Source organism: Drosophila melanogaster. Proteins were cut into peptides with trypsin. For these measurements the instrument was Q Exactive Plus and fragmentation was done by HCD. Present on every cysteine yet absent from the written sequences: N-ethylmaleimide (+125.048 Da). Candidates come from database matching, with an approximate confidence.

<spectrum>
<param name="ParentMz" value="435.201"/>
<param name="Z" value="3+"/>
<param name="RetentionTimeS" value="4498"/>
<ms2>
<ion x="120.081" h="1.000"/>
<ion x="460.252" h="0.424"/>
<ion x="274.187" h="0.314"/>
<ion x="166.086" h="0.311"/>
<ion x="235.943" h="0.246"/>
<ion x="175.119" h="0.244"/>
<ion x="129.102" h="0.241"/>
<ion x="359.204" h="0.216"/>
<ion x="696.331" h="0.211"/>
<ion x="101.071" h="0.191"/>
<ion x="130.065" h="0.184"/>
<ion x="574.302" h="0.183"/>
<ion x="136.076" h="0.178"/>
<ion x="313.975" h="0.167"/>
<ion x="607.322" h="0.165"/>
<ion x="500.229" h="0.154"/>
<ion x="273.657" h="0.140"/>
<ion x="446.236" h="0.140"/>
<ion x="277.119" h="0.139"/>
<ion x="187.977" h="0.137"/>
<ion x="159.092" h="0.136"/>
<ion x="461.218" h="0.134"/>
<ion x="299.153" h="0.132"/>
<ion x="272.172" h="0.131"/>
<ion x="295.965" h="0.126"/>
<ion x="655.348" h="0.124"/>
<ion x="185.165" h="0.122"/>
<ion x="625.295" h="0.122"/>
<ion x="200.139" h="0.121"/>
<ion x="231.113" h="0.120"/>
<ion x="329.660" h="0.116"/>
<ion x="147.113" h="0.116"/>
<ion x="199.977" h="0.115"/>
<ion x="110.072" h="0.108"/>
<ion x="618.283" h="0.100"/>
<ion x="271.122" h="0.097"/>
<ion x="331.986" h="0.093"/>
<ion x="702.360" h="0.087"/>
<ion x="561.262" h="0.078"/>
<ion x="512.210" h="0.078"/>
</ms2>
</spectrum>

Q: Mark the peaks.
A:
y1 175.119
y2 274.187
y4 446.236
y5 561.262
y6 618.283
b4 500.229
b2-NH3 271.122
immonium W 159.092

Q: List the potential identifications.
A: MRPDWGDGDVR (prob. 0.99)
Probable co-eluting peptide: SGTHELAFTSPR/3 at m/z 434.89, with y2 272.172, y3 359.204, y4 460.252, b5 512.210, y5 607.322, b6 625.295, b7 696.331